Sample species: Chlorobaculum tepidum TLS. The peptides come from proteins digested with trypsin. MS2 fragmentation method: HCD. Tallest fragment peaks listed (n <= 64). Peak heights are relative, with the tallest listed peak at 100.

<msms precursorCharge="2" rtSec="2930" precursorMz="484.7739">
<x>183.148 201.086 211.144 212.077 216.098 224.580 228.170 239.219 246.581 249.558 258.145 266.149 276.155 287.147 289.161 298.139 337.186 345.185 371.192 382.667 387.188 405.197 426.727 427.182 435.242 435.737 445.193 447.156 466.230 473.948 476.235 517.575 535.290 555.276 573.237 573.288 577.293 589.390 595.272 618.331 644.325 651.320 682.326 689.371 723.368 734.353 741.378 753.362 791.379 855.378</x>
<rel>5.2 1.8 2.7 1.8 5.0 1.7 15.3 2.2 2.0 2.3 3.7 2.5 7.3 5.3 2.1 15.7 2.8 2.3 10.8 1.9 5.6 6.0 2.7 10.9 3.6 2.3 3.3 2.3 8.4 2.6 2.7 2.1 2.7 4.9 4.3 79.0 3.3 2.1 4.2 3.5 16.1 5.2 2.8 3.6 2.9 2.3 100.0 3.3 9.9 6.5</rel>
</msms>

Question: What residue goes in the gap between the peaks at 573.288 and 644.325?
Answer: The gap is 71.037, which matches alanine (A), residue mass 71.037.

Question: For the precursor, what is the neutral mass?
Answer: Neutral mass: 967.533 Da; formula: (m/z − 1.00728) × 2.

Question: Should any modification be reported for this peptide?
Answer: No, none to report.

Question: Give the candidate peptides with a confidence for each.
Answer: VKPAPAEEK
P(correct): 99%
Not ruled out: nothing close

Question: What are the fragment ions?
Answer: 276.16 y2; 405.20 y3; 476.24 y4; 573.29 y5; 287.15 y5 2+; 644.33 y6; 741.38 y7; 371.19 y7 2+; 435.24 y8 2+; 228.17 b2; 258.15 y2-H2O; 387.19 y3-H2O; 555.28 y5-H2O; 723.37 y7-H2O; 426.73 y8-NH3 2+; 211.14 b2-NH3; 201.09 AE internal; 266.15 PAP internal; 298.14 PAE internal; 337.19 PAPA internal; 427.18 PAEE internal; 466.23 PAPAE internal; 595.27 PAPAEE internal